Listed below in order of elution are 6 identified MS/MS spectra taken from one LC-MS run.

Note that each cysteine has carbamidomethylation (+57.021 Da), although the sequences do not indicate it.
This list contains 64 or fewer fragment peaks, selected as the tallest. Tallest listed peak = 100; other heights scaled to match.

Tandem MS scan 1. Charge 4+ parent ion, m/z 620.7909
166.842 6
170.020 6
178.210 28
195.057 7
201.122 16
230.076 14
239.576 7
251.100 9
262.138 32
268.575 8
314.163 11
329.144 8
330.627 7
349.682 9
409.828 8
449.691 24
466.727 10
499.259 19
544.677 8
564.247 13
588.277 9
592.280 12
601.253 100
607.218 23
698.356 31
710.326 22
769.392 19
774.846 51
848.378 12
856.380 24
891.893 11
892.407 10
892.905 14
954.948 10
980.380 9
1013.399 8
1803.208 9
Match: NDVDKFTRAEQDEYAAQSHQK 90%
PTMs: none
Order not shown by the fragments: D4-K5, F6-D12, S18-K21
Fragment assignments:
| m/z | ion |
|---|---|
| 499.259 | y4 |
| 314.163 | y5(2+) |
| 698.356 | y6 |
| 349.682 | y6(2+) |
| 769.392 | y7 |
| 466.727 | y8(2+) |
| 954.948 | y16(2+) |
| 592.280 | y20(4+) |
| 230.076 | b2 |
| 329.144 | b3 |
| 710.326 | b12(2+) |
| 774.846 | b13(2+) |
| 856.380 | b14(2+) |
| 891.893 | b15(2+) |

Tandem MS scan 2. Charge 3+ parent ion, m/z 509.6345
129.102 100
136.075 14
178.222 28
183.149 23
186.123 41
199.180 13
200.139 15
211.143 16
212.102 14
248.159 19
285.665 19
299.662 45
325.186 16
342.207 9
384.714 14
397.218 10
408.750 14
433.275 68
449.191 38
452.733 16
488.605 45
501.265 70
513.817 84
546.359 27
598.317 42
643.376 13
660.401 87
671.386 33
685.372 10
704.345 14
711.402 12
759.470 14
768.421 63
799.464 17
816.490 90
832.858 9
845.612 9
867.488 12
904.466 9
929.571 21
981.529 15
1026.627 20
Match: GKSDIPIGVNIGKTK 99%
PTMs: none
Order not shown by the fragments: G1-K2, S3-I5, G12-K13, T14-K15
Fragment assignments:
| m/z | ion |
|---|---|
| 248.159 | y2 |
| 433.275 | y4 |
| 546.359 | y5 |
| 660.401 | y6 |
| 759.470 | y7 |
| 816.490 | y8 |
| 408.750 | y8(2+) |
| 929.571 | y9 |
| 1026.627 | y10 |
| 513.817 | y10(2+) |
| 671.386 | y13(2+) |
| 186.123 | b2 |
| 501.265 | b5 |
| 598.317 | b6 |
| 299.662 | b6(2+) |
| 711.402 | b7 |
| 768.421 | b8 |
| 384.714 | b8(2+) |
| 867.488 | b9 |
| 981.529 | b10 |
| 129.102 | y1-18 |
| 643.376 | y6-17 |
| 799.464 | y8-17 |
| 183.149 | int(IP-28) |
| 211.143 | int(IP) |

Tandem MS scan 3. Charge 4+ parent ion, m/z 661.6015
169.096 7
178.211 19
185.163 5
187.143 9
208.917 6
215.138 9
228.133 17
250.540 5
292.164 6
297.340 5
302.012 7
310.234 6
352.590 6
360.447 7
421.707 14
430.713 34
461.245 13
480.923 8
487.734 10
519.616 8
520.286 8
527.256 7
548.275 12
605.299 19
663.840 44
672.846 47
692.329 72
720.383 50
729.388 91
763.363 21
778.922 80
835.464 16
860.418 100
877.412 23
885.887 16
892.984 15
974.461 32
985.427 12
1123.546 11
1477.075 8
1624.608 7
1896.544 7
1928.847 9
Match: YKTAPRPEGSGVTLVINPASGSGTGAR 90%
PTMs: none
Order not shown by the fragments: Y1-K2, T3-T13, G23-R27
Fragment assignments:
| m/z | ion |
|---|---|
| 461.245 | y5 |
| 548.275 | y6 |
| 605.299 | y7 |
| 692.329 | y8 |
| 763.363 | y9 |
| 860.418 | y10 |
| 430.713 | y10(2+) |
| 974.461 | y11 |
| 487.734 | y11(2+) |
| 292.164 | b2 |
| 672.846 | b13(2+) |
| 729.388 | b14(2+) |
| 778.922 | b15(2+) |
| 519.616 | b15(3+) |
| 835.464 | b16(2+) |
| 421.707 | y10-18(2+) |
| 663.840 | b13-18(2+) |
| 720.383 | b14-18(2+) |
| 169.096 | int(AP) |
| 187.143 | int(TL-28) |
| 215.138 | int(TL) |
| 228.133 | int(IN) |

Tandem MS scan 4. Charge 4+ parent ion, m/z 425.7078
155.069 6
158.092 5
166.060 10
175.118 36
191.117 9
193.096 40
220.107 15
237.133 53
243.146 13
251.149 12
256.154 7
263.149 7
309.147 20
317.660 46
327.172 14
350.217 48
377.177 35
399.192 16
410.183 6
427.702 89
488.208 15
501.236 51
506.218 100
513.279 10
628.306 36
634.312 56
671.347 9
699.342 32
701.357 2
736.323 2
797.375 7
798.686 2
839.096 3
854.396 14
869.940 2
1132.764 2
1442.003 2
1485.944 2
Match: VHLYDAFGYKESDR 99%
PTMs: none
Order not shown by the fragments: V1-H2, S12-D13
Fragment assignments:
| m/z | ion |
|---|---|
| 175.118 | y1 |
| 377.177 | y3 |
| 506.218 | y4 |
| 634.312 | y5 |
| 317.660 | y5(2+) |
| 797.375 | y6 |
| 399.192 | y6(2+) |
| 854.396 | y7 |
| 427.702 | y7(2+) |
| 501.236 | y8(2+) |
| 237.133 | b2 |
| 350.217 | b3 |
| 513.279 | b4 |
| 628.306 | b5 |
| 699.342 | b6 |
| 158.092 | y1-17 |
| 488.208 | y4-18 |
| 309.147 | y5-17(2+) |
| 671.347 | a6 |
| 251.149 | int(HL) |

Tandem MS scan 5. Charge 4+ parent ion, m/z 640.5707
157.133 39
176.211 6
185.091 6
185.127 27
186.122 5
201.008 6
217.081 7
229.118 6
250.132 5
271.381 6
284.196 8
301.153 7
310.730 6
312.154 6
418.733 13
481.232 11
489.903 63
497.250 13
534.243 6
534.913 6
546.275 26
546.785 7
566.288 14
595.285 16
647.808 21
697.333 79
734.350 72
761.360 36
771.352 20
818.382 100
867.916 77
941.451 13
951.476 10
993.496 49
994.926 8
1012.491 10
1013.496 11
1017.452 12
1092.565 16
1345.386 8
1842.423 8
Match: SEVIHGAGIEVPSDGVAAVMGHNGAGK 90%
PTMs: none
Order not shown by the fragments: S1-E2, V3-H5, G6-E10, P12-V16, A18-V19, M20-K27
Fragment assignments:
| m/z | ion |
|---|---|
| 771.352 | y8 |
| 941.451 | y10 |
| 1012.491 | y11 |
| 734.350 | y16(2+) |
| 489.903 | y16(3+) |
| 217.081 | b2 |
| 566.288 | b5 |
| 993.496 | b10 |
| 497.250 | b10(2+) |
| 1092.565 | b11 |
| 546.785 | b11(2+) |
| 186.122 | y2-18 |
| 951.476 | b20-18(2+) |
| 1013.496 | y11 13C |

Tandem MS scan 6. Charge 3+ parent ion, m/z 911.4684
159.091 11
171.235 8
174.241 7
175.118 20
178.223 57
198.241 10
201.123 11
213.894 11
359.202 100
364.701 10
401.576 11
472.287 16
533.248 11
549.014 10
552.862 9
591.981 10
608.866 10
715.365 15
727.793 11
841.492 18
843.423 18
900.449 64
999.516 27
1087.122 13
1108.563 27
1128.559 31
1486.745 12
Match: KTVWQVVSDGLDYIEVGQNEIPSR 90%
PTMs: none
Order not shown by the fragments: K1-V7, S8-I14, N19-E20, P22-S23
Fragment assignments:
| m/z | ion |
|---|---|
| 175.118 | y1 |
| 359.202 | y3 |
| 472.287 | y4 |
| 715.365 | y6 |
| 843.423 | y7 |
| 900.449 | y8 |
| 999.516 | y9 |
| 1128.559 | y10 |
| 841.492 | b7 |
| 201.123 | int(TV) |
| 159.091 | imm W |

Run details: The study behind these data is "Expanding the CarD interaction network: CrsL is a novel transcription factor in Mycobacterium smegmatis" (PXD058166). Sample species: Mycolicibacterium smegmatis. Recorded for this sample: material: cells; genotype: ApeB-FLAG; treatment: anhydrotetracycline induction; dose: 10 ng/mL anhydrotetracycline; time: stationary phase (24 h); medium: Middlebrook 7H9 with 0.2% glycerol and 0.05% Tween 80; extract: anti-FLAG immunoprecipitation eluate. Protein cleavage by trypsin. The spectra come from Orbitrap Fusion Lumos, and fragmentation was by HCD.